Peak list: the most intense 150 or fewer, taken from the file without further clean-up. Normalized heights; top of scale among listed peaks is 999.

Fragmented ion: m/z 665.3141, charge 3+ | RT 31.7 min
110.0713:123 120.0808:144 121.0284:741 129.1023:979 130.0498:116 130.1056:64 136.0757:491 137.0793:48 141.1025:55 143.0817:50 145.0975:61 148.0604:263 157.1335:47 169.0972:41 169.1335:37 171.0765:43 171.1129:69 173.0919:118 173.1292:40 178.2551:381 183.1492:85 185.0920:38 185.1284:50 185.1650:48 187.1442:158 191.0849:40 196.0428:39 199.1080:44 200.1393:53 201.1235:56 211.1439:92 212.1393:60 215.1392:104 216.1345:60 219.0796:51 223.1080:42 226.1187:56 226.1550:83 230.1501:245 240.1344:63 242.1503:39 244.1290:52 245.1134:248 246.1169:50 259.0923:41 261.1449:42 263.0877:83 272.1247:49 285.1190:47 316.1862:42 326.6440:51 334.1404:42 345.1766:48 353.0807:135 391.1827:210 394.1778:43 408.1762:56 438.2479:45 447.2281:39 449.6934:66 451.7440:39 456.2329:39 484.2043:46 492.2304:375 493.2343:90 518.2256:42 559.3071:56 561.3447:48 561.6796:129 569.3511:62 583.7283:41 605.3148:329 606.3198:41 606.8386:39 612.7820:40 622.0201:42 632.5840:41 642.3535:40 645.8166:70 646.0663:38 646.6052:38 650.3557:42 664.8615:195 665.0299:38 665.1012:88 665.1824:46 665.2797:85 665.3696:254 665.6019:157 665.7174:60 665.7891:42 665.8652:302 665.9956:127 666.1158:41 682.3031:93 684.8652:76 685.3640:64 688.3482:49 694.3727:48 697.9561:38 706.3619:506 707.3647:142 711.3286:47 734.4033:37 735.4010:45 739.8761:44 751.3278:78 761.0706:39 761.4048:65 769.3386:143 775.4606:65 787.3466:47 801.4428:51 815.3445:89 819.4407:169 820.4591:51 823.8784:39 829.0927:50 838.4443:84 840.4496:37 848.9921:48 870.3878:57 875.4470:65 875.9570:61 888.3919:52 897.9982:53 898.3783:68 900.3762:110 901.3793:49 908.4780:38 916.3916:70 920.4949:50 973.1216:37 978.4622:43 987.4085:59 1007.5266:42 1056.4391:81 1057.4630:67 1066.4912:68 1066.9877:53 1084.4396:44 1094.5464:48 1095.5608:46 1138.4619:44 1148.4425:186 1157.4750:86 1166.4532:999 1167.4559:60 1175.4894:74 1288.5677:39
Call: SKDSTYSMSSTLTLTKDE
Confidence in the match: 99%
Mods: none; Calculated monoisotopic mass: 1992.9198 Da; Intensity explained: 28%; Backbone bonds with an ion: 13 of 17; Peptide ends: one end was not made by the enzyme; Order not shown by the fragments: S1-K2, D3-Y6
Fragment matches: y6 (706.3619); imm(Y) (136.0757); y4 (492.2304); y5 (605.3148); y1 (148.0604); y3 (391.1827); y7 (819.4407); b7 (769.3386); y6 iso1 (707.3647); y1-H2O (130.0498); b8 (900.3762); b6 (682.3031); y4 iso1 (493.2343); b11-H2O (1157.4750); y2 (263.0877); b10-H2O (1056.4391); b7-H2O (751.3278); b11 (1175.4894); b2 (216.1345); b9 (987.4085); y7-H2O (801.4428); y8 (920.4949); b8 iso1 (901.3793); y6-H2O (688.3482); internal-TKD (345.1766); imm(Y) iso1 (137.0793); b2-NH3 (199.1080); internal-TLT (316.1862); y9 (1007.5266); y5 iso1 (606.3198); y15-NH3++ (823.8784); b12 (1288.5677); y8-H2O++ (451.7440)

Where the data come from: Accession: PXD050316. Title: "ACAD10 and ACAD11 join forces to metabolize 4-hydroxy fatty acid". The sample originates from Homo sapiens. Sample conditions: material: cell lysate affinity pull-down; extract: anti-HA pull-down. Cleaved with Glu-C. The instrument was Orbitrap Fusion Lumos, and the fragmentation method was HCD.